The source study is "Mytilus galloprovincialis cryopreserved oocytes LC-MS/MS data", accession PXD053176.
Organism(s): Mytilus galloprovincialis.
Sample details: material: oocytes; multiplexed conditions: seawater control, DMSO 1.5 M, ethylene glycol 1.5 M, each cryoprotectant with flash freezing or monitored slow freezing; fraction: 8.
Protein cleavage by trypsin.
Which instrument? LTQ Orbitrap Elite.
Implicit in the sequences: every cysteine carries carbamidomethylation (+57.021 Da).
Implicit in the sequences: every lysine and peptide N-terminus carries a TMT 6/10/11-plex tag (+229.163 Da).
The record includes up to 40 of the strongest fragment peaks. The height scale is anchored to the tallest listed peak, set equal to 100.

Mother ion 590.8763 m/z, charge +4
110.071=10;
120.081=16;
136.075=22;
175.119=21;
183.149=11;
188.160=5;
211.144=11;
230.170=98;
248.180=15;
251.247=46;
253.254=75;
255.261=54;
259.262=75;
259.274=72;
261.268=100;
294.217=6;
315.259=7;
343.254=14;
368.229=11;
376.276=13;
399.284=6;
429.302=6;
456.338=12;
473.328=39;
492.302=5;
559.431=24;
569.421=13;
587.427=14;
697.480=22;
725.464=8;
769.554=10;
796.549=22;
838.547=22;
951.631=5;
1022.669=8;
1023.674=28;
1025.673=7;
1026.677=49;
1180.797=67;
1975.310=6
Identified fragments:
* 230.170 = tag ion
* 473.328 = y2
* 559.431 = a1
* 136.075 = Y immonium
* 120.081 = F immonium
* 587.427 = b1
* 376.276 = y1
* 294.217 = b1(2+)
* 399.284 = b3(2+)
Rank 1: KPLLYFFYKPK (90%)
Calculated monoisotopic mass: 2359.4843 Da | Explained intensity: 23%
Probably mixed in: LILQVPLR [z=2] - y1 175.119, b2 456.338, b3 569.421, b4 697.480, y6 725.464, b5 796.549, y7 838.547